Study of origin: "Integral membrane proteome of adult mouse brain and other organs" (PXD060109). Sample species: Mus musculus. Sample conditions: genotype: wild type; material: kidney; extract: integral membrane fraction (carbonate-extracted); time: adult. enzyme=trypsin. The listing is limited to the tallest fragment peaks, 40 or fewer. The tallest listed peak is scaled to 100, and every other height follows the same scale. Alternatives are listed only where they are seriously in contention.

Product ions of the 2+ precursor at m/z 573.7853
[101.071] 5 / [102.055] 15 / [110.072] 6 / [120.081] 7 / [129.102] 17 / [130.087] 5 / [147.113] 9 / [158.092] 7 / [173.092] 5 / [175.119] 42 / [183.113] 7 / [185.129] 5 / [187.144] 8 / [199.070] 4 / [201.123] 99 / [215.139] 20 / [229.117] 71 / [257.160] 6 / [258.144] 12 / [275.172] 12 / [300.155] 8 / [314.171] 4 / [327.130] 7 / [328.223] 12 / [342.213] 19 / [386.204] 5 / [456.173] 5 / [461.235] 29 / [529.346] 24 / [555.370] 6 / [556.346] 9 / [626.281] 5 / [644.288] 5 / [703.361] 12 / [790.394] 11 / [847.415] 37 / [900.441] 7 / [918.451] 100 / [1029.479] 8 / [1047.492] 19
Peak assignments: y1 at 147.113, y2 at 275.172, y4 at 461.235, y6 at 703.361, y7 at 790.394, y8 at 847.415, y9 at 918.451, y10 at 1047.492, b2 at 229.117, b3 at 300.155, y1-H2O at 129.102, y1-NH3 at 130.087, y2-H2O at 257.160, y2-NH3 at 258.144, y3-H2O at 386.204, y9-H2O at 900.441, y10-H2O at 1029.479, a2 at 201.123, imm. Q at 101.071, imm. E at 102.055
Candidate sequences:
- VEAGSELGEQK (prob. 0.99)
PTMs: none | Elemental formula: C47H79N13O20 | Precursor error: -0.3 ppm | Matched intensity: 70% | Bond coverage: 8 of 10 | Neutral mass: 1145.556 Da